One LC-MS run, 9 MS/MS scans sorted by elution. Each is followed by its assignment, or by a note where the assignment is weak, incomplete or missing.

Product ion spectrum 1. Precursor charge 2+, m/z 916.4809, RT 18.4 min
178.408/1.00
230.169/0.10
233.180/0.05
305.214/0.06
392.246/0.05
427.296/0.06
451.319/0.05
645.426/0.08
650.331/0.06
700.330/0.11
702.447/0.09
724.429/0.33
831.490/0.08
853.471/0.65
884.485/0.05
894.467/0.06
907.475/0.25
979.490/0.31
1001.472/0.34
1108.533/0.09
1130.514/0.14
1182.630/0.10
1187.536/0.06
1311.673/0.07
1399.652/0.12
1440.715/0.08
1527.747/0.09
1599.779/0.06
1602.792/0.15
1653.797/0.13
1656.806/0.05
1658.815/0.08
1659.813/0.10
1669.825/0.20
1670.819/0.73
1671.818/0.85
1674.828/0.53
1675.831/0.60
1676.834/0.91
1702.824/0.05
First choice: (tmtpro)-SEETLDEGPPK(tmtpro) with a sodium ion in place of a proton (+21.982 Da) (unlocalised) - 90%
Annotated peaks:
intact tag: 305.214
b1: 392.246
y1: 451.319
y3: 645.426
b3: 650.331
y4: 702.447
y5: 853.471
precursor-18(2+): 907.475
b6: 979.490
b7: 1130.514
y8: 1182.630
b8: 1187.536
y9: 1311.673
y10: 1440.715

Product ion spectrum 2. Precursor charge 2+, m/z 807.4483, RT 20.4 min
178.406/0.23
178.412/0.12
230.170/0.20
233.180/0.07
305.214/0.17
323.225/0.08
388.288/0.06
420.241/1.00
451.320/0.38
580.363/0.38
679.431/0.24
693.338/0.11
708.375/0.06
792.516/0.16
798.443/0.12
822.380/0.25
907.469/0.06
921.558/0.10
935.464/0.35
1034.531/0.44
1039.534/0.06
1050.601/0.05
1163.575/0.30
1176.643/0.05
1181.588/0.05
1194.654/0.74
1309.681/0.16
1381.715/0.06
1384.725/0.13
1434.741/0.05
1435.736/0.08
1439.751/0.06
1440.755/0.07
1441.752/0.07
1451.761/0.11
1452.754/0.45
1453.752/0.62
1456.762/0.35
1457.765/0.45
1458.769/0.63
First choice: (tmtpro)-N(deam)GSEELVEK(tmtpro) - 99%
Annotated peaks:
intact tag: 305.214
b1: 420.241
y1: 451.320
y2: 580.363
y3: 679.431
b4: 693.338
y4: 792.516
precursor-18(2+): 798.443
b5: 822.380
a6: 907.469
y5: 921.558
b6: 935.464
b7: 1034.531
y6: 1050.601
b8: 1163.575
y8-18: 1176.643
y8: 1194.654

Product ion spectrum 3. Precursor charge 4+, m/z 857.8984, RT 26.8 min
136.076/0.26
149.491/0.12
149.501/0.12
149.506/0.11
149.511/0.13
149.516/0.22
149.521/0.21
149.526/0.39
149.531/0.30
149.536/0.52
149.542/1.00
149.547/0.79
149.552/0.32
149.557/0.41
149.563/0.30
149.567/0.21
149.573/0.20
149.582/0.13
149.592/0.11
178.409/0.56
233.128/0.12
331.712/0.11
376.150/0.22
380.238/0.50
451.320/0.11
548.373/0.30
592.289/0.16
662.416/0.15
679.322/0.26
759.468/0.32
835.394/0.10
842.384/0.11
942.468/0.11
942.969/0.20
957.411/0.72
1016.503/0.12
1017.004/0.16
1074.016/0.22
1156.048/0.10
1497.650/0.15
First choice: (tmtpro)-DGDSYDPYDFSDTEEEM(ox)PQVHTPK(tmtpro) picked at isotope +2 - 75%; else anything else - 25%
Annotated peaks:
immonium Y: 136.076
y1: 451.320
y2: 548.373
b3: 592.289
b4: 679.322
b5: 842.384
b6: 957.411

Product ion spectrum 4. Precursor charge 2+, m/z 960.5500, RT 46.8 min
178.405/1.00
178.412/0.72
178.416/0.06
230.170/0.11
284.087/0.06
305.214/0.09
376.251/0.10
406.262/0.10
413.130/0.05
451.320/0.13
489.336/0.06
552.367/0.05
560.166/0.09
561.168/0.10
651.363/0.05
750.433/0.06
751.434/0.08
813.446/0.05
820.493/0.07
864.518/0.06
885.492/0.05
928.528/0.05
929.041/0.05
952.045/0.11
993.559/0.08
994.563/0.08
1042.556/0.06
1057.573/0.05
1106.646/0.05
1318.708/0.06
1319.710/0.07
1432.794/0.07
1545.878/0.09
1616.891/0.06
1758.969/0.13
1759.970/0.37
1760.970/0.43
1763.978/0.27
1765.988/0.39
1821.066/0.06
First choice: (tmtpro)-TASSVIELTC(cam)TK(tmtpro) picked at isotope +2 - 85%; else anything else - 15%
Annotated peaks:
intact tag: 305.214
b1: 406.262
y1: 451.320
y2: 552.367
b4: 651.363
b5: 750.433
b5 M+1: 751.434
y4: 813.446

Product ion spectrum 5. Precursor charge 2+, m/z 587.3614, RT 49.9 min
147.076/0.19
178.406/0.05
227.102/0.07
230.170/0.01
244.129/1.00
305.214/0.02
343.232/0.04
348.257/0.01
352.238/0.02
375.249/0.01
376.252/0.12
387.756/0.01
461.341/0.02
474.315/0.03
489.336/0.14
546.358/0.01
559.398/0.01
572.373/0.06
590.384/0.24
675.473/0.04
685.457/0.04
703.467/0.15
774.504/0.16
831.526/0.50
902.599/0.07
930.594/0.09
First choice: (tmtpro)-AITIAGVPQ - 99%
Annotated peaks:
y1: 147.076
y2-17: 227.102
y2: 244.129
intact tag: 305.214
a1: 348.257
b1: 376.252
a2: 461.341
b2: 489.336
b3-18: 572.373
b3: 590.384
a4: 675.473
b4-18: 685.457
b4: 703.467
b5: 774.504
b6: 831.526
a7: 902.599
b7: 930.594

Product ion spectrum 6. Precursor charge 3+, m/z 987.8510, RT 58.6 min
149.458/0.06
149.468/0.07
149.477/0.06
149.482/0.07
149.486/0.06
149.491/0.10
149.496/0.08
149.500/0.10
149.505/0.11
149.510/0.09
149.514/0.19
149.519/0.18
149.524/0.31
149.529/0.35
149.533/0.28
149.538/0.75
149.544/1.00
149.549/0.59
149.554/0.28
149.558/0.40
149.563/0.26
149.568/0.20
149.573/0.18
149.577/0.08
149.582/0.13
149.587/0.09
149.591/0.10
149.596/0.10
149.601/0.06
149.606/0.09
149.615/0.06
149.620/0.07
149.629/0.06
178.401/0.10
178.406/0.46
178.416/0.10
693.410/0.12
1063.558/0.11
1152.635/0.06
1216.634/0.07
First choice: (tmtpro)-SSTLPSADPQLQSQPSLNLSPVM(ox)SR picked at isotope +1 - 60%; else anything else - 40%
Annotated peaks:
b4: 693.410
b8: 1063.558
y11-64: 1152.635
y11: 1216.634

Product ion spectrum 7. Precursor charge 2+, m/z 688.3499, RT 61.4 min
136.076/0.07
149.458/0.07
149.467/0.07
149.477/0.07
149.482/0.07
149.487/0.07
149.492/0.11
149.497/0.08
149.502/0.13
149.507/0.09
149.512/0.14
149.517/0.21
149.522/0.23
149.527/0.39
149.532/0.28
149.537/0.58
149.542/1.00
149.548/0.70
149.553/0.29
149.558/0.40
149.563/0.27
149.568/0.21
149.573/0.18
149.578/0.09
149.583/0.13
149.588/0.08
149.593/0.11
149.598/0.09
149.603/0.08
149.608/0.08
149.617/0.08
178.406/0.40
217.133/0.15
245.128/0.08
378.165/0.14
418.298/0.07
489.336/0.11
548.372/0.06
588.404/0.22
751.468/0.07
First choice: (tmtpro)-IAVYSC(cam)PFD - 55%; else anything else - 45%
Annotated peaks:
immonium Y: 136.076
y3: 378.165
b1: 418.298
b2: 489.336
b3: 588.404
b4: 751.468

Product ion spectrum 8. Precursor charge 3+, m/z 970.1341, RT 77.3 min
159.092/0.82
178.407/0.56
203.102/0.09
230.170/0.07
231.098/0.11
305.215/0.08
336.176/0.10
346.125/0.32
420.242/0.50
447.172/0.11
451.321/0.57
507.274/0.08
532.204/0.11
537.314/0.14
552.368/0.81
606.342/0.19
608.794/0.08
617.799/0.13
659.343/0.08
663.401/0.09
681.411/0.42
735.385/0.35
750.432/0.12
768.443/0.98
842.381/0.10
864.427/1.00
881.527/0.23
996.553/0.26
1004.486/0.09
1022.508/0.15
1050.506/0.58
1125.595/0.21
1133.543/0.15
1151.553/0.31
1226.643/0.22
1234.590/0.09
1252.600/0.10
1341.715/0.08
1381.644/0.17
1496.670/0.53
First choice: (tmtpro)-N(deam)SVEEWTTEDWTEDLSETK(tmtpro) - 99%
Annotated peaks:
immonium W: 159.092
int. TT: 203.102
int. TE: 231.098
intact tag: 305.215
int. TED: 346.125
b1: 420.242
int. TTED: 447.172
y1: 451.321
b2: 507.274
int. TEDW: 532.204
y2: 552.368
b3: 606.342
y3-18: 663.401
y3: 681.411
b4: 735.385
y4-18: 750.432
y4: 768.443
b5: 864.427
y5: 881.527
y6: 996.553
a6: 1022.508
b6: 1050.506
y7: 1125.595
b7-18: 1133.543
b7: 1151.553
y8: 1226.643
b8-18: 1234.590
b8: 1252.600
b9: 1381.644
b10: 1496.670

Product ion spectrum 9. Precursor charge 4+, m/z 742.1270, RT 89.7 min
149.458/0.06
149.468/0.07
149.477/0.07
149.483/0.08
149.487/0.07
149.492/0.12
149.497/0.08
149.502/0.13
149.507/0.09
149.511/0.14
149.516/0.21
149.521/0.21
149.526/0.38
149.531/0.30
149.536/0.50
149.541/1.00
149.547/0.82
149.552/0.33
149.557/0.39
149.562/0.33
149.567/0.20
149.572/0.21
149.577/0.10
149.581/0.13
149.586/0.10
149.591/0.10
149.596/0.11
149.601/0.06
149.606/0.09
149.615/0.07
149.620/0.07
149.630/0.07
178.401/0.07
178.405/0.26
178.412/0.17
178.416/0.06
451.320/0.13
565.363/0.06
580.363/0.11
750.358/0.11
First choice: (tmtpro)-SNEDVNSSELDEEYLIELEK(tmtpro) picked at isotope +2 - 40%; else (tmtpro)-SNEDVN(deam)SSELDEEYLIELEK(tmtpro) picked at isotope +1 - 15%; else anything else - 45%
Annotated peaks for the leading candidate:
y1: 451.320
y2: 580.363
b4: 750.358

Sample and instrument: Sample: Homo sapiens. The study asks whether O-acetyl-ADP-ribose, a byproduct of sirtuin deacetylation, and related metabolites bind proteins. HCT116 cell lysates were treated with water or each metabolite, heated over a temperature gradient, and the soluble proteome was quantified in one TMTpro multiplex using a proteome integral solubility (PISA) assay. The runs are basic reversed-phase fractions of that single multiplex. Sample details: strain: HCT116; material: cell lysate; extract: soluble fraction after 48-58 °C heat gradient; multiplexed treatments: water control, O-acetyl-ADP-ribose, ADP-ribose, nicotinamide, NAD, AMP (1 mM each). Proteins were cut into peptides with trypsin. Acquired on Orbitrap Fusion Lumos with HCD.